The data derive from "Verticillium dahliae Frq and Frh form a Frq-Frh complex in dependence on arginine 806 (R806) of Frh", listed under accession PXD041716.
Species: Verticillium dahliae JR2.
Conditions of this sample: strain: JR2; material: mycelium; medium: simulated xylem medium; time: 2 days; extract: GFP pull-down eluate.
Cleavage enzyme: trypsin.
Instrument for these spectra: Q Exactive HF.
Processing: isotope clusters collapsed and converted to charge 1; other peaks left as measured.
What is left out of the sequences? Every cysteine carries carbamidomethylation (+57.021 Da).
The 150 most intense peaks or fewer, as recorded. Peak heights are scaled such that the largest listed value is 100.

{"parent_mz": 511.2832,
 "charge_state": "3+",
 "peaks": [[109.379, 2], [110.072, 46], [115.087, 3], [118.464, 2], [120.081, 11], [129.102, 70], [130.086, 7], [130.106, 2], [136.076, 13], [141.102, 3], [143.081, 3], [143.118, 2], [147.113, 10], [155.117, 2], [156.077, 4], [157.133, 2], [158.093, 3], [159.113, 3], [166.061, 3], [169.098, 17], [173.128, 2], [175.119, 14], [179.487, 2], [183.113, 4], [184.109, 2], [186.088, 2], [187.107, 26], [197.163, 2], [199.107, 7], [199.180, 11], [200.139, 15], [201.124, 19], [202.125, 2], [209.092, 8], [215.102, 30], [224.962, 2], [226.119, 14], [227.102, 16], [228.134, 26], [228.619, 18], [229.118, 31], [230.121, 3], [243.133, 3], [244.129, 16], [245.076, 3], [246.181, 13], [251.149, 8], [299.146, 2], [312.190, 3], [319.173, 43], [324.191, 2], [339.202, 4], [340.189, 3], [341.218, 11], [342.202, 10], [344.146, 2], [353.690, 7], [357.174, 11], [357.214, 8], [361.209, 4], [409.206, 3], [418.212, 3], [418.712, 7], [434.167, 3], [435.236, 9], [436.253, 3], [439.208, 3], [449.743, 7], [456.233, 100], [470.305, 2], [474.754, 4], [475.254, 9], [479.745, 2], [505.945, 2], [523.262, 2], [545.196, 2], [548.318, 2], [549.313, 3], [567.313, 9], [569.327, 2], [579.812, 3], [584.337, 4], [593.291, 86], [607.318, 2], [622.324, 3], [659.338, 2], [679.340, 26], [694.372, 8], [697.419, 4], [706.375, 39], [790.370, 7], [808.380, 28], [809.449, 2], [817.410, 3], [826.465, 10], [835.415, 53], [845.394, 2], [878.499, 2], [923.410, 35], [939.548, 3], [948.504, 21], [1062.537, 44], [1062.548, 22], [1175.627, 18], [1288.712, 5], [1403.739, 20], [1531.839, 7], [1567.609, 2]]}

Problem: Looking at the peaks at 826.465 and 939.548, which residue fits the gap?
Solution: Gap: 113.083 | Match: leucine or isoleucine (L/I) | Residue mass: 113.084

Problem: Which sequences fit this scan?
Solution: KDLINIEIHHGSR
Reliability: 99%
Runners-up: -

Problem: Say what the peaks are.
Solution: 175.119 y1, 319.173 y3, 456.233 y4, 228.619 y4²⁺, 593.291 y5, 706.375 y6, 353.690 y6²⁺, 835.415 y7, 418.212 y7²⁺, 948.504 y8, 474.754 y8²⁺, 1062.548 y9, 1175.627 y10, 1288.712 y11, 1403.739 y12, 244.129 b2, 357.214 b3, 584.337 b5, 697.419 b6, 826.465 b7, 939.548 b8, 158.093 y1-NH3, 439.208 y4-NH3, 817.410 y7-H2O, 409.206 y7-H2O²⁺, 523.262 y9-NH3²⁺, 579.812 y10-NH3²⁺, 226.119 b2-H2O, 227.102 b2-NH3, 339.202 b3-H2O, 340.189 b3-NH3, 567.313 b5-NH3, 809.449 b7-NH3, 1531.839 p, 200.139 internal IN-CO, 201.124 internal DL-CO, 228.134 internal IN, 229.118 internal DL, 243.133 internal IE, 251.149 internal IH, 341.218 internal LIN, 342.202 internal DLI, 357.174 internal NIE, 110.072 imm H, 202.125 internal DL-CO iso1, 230.121 internal DL iso1

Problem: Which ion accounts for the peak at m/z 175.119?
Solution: m/z 175.119 is due to y1, that is, the last residue (R), charge 1+.

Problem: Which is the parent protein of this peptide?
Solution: Large ribosomal subunit protein uL6 alpha-beta domain-containing protein (BJF96_g2285, A0A2J8ETP8), residues 50 to 62.

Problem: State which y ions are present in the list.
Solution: y1, y3, y4, y5, y6, y7, y8, y9, y10, y11 and y12.

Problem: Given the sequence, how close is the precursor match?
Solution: A theoretical m/z of 511.2828 puts the error at +0.7 ppm.